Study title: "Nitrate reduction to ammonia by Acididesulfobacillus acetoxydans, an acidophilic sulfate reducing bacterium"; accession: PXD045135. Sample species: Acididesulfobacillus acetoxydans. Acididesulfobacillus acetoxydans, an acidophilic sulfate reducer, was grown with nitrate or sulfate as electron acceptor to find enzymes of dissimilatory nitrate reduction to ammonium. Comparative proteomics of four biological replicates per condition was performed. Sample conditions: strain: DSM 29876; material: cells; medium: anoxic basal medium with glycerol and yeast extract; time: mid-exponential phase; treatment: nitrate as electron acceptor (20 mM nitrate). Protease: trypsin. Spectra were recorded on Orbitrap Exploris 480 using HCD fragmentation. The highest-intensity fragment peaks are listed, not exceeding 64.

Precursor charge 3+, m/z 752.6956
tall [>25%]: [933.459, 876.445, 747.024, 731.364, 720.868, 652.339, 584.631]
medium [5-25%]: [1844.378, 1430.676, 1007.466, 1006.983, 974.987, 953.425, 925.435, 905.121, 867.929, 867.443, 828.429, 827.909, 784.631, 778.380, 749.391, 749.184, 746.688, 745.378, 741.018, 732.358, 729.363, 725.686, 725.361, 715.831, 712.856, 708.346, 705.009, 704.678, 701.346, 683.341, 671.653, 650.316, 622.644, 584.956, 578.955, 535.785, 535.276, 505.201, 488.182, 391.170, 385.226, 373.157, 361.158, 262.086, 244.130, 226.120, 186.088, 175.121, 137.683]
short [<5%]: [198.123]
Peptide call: GSVM(ox)NPVDHPHGGGEGRNPIGR
Confidence: high, 90%
PTMs: oxidation on M4
Chemical formula: C92H146N34O31S
Mass error: +1.6 ppm
Share of listed intensity explained: 70%
Backbone bonds with an ion: 11 of 21
Marked peaks:
175.121	y1+
226.120	b3-H2O+
244.130	b3+
262.086	internal M(ox)N
361.158	internal VM(ox)N
373.157	b4-H2O+
385.226	y7++
391.170	b4+
488.182	b5-NH3+
505.201	b5+
535.276	y11++
652.339	y13++
671.653	y19+++
704.678	y20+++
705.009	y20+++ M+1
720.868	y14++
731.364	prec-CH4SO+++
746.688	prec-H2O+++
747.024	prec-NH3+++
778.380	y15++
827.909	y16++
867.443	y17-H2O++
867.929	y17-NH3++
876.445	y17++
933.459	y18++
953.425	b9+
974.987	y19-CH4SO++
1006.983	y19++